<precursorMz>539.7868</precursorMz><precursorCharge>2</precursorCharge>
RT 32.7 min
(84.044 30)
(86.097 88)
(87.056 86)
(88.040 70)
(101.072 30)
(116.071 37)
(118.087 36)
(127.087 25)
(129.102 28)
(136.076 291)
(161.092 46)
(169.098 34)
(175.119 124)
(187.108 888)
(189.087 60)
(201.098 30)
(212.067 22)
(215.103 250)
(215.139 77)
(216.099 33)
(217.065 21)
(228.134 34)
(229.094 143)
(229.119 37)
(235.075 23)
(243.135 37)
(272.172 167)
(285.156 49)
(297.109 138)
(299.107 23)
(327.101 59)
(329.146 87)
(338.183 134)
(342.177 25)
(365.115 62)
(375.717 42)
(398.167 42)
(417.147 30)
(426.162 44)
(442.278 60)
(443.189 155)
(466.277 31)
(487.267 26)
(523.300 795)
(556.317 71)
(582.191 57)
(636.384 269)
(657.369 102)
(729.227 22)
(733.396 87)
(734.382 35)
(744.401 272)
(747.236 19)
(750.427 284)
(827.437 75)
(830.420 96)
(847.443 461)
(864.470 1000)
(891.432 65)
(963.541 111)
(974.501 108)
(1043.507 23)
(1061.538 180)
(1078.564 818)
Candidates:
* DVNNIGKYR, very high, 99%
PTMs: none | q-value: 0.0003 | Neutral mass: 1077.559 Da | Order taken from the database: none
Fragment matches:
(84.044 30) unknown
(86.097 88) immonium L/I
(87.056 86) immonium N
(88.040 70) a1
(101.072 30) unknown
(116.071 37) unknown
(118.087 36) unknown
(127.087 25) unknown
(129.102 28) unknown
(136.076 291) immonium Y
(161.092 46) unknown
(169.098 34) unknown
(175.119 124) y1
(187.108 888) a2
(189.087 60) unknown
(201.098 30) internal NN-28
(212.067 22) unknown
(215.103 250) b2
(215.139 77) unknown
(216.099 33) unknown
(217.065 21) unknown
(228.134 34) internal NI
(229.094 143) internal NN
(229.119 37) unknown
(235.075 23) unknown
(243.135 37) unknown
(272.172 167) unknown
(285.156 49) internal NIG
(297.109 138) unknown
(299.107 23) unknown
(327.101 59) unknown
(329.146 87) b3
(338.183 134) y2
(342.177 25) internal NNI
(365.115 62) unknown
(375.717 42) y6(2+)
(398.167 42) unknown
(417.147 30) unknown
(426.162 44) b4-17
(442.278 60) unknown
(443.189 155) b4
(466.277 31) y3
(487.267 26) unknown
(523.300 795) y4
(556.317 71) unknown
(582.191 57) unknown
(636.384 269) y5
(657.369 102) unknown
(729.227 22) unknown
(733.396 87) y6-17
(734.382 35) unknown
(744.401 272) unknown
(747.236 19) unknown
(750.427 284) y6
(827.437 75) unknown
(830.420 96) unknown
(847.443 461) y7-17
(864.470 1000) y7
(891.432 65) unknown
(963.541 111) y8
(974.501 108) unknown
(1043.507 23) unknown
(1061.538 180) unknown
(1078.564 818) precursor

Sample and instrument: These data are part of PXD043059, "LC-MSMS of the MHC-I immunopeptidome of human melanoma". The biological source of the sample is Homo sapiens. Experimental condition: extract: MHC class I immunoprecipitated peptides. Data were acquired on peptides that had not been treated with a protease. Mass spectrometer used: orbitrap.